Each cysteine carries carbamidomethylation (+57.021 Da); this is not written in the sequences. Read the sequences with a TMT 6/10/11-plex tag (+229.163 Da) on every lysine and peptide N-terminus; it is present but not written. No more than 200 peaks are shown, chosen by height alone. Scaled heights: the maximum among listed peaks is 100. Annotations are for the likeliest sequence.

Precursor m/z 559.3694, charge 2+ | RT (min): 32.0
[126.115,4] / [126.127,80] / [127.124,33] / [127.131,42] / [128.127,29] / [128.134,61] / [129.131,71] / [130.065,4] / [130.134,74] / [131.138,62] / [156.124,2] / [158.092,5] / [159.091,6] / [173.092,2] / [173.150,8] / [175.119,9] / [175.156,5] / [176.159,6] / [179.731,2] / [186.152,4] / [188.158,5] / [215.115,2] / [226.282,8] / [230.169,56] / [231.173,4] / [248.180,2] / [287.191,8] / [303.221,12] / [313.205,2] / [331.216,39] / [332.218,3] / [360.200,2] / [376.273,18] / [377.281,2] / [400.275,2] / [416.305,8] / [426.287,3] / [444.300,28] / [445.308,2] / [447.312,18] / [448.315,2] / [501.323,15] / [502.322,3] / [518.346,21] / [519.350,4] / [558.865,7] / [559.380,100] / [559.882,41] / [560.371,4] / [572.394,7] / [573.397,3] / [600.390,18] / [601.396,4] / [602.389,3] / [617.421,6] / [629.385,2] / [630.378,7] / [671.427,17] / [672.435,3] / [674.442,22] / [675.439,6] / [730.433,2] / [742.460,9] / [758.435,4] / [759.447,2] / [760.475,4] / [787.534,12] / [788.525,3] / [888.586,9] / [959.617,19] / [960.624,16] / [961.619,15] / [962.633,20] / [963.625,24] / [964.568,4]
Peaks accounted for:
376.273	y1 +K
447.312	y2 +A
518.346	y3 +A
617.421	y4 +V
674.442	y5 +G
787.534	y6 +I
331.216	b1 +T
444.300	b2 +I
501.323	b3 +G
600.390	b4 +V
671.427	b5 +A
742.460	b6 +A
426.287	b2-H2O
303.221	a1
416.305	a2
572.394	a4
230.169	tag ion
126.115	reporter
126.127	reporter
127.124	reporter
127.131	reporter
128.127	reporter
128.134	reporter
129.131	reporter
130.134	reporter
131.138	reporter
231.173	tag ion 13C
332.218	b1 13C
448.315	y2 13C
502.322	b3 13C
519.350	y3 13C
573.397	a4 13C
601.396	b4 13C
672.435	b5 13C
Interpretation: TIGVAAK - very high
Monoisotopic mass: 1116.7272 Da
Explained intensity: 67%
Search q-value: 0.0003
From protein: Heat shock protein 105 kDa (HSPH1, Q92598)
Position in protein: 47-53

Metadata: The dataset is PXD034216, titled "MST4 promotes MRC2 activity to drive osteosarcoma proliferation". Sampled organism(s): Homo sapiens. Enzyme used for proteolysis: trypsin. Measured on Orbitrap Fusion (HCD).